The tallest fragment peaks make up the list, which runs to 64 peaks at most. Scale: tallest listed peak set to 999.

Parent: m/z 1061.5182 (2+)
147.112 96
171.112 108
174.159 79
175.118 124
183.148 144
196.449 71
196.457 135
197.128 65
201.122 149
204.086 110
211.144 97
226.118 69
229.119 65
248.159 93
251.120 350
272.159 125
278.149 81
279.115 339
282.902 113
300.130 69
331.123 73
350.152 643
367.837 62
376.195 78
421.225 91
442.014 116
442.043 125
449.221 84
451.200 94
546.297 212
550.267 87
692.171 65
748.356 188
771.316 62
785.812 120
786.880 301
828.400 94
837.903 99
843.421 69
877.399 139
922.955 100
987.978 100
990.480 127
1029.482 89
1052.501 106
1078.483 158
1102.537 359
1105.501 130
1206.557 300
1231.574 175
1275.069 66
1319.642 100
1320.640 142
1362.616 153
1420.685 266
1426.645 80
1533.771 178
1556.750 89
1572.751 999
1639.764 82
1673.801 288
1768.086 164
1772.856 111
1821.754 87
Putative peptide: MFAVTPLMEPVERDEETK
Reliability: 99%
PTMs: none
Formula: C92H148N22O31S2
Monoisotopic mass: 2121.0122 Da
Precursor error: +4.5 ppm
Share of listed intensity explained: 53%
Cleavages seen: 9 of 17
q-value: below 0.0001
Precursor neutral mass: 2121.022 Da
Residues whose order the peaks leave open: M1-F2, P6-L7, P10-E16
Peak assignments:
ion	m/z
y13+	1572.751
b3+	350.152
y9+	1102.537
a2+	251.120
b2+	279.115
y13++	786.880
y14+	1673.801
y10+	1231.574
y11+	1362.616
int(VT)	201.122
int(PL-CO)	183.148
int(AVT)	272.159
y15+	1772.856
int(AV)	171.112
p-H2O++	1052.501
int(PL)	211.144
y1+	147.112
y14-H2O++	828.400
y2+	248.159
a4+	421.225
b5+	550.267
b4+	449.221
int(PV)	197.128
int(VE)	229.119

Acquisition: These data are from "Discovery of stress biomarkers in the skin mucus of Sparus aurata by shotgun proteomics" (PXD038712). Derived from Sparus aurata. Sample details: material: skin mucus; treatment: hypoxia. Peptides were produced with trypsin as the protease. Spectra from Q Exactive.